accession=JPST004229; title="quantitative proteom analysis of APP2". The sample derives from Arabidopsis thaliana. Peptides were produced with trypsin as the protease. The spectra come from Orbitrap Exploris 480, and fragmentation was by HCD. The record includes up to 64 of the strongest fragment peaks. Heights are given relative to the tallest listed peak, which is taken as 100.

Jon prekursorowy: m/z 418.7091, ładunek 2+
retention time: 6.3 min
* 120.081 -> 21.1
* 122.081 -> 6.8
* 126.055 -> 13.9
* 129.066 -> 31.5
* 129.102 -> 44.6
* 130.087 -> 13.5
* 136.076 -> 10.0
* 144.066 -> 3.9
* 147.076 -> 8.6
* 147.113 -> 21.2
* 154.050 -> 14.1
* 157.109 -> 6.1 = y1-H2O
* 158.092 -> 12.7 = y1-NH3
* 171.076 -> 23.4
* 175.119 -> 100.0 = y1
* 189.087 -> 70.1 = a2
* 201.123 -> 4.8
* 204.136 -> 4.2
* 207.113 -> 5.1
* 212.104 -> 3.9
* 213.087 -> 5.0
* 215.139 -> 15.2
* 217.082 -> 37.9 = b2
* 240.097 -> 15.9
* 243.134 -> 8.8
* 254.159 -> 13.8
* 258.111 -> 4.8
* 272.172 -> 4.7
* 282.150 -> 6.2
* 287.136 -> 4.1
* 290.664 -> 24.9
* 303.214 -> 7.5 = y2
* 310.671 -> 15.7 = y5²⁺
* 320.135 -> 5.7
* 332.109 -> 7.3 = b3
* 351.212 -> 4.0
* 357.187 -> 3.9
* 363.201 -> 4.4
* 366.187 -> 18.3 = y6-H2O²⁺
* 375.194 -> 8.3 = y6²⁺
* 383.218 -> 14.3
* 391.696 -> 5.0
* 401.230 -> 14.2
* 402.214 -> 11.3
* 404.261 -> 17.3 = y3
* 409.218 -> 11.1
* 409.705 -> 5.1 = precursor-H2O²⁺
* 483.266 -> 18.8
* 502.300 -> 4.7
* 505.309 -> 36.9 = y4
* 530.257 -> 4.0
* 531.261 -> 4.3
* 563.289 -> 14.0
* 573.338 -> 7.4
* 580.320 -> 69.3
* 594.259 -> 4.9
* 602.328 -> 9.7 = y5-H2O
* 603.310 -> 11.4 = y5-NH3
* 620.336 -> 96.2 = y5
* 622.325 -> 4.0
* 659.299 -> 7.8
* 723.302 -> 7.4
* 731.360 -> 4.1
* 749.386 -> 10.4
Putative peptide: SEDTTKR
ID confidence: 0.99
Modified residues: none | Error: +0.1 ppm | Matched intensity: 45% | Bonds covered: 6 of 6 | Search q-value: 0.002 | Termini: one end was not made by the enzyme